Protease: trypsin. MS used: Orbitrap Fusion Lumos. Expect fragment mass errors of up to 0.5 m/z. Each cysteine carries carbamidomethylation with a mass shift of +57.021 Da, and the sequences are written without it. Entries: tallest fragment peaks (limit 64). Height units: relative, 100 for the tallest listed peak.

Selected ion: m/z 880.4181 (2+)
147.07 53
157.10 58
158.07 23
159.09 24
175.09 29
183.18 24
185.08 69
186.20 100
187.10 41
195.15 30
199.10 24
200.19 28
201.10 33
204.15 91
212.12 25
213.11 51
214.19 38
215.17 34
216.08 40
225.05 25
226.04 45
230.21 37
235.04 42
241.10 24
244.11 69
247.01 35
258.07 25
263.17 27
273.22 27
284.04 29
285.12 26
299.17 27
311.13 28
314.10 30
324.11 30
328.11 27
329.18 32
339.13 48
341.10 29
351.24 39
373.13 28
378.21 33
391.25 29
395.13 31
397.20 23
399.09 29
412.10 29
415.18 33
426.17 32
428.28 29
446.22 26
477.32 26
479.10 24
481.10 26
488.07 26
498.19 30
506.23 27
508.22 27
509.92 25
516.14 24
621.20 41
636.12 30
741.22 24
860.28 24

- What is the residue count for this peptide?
  The peptide has 15 residues.

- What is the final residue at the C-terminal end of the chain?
  Lysine, written K.

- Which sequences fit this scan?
  NDQGKVDFDKDFFGK
Estimated confidence: 0.99

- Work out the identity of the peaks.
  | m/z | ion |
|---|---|
| 147.07 | y1 |
| 186.20 | y2-H2O |
| 204.15 | y2 |
| 212.12 | b2-H2O |
| 213.11 | b2-NH3 |
| 230.21 | b2 |
| 341.10 | b3-NH3 |
| 351.24 | y3 |
| 397.20 | b4-H2O |
| 415.18 | b4 |
| 498.19 | y4 |

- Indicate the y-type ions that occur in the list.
  y1, y2, y3 and y4.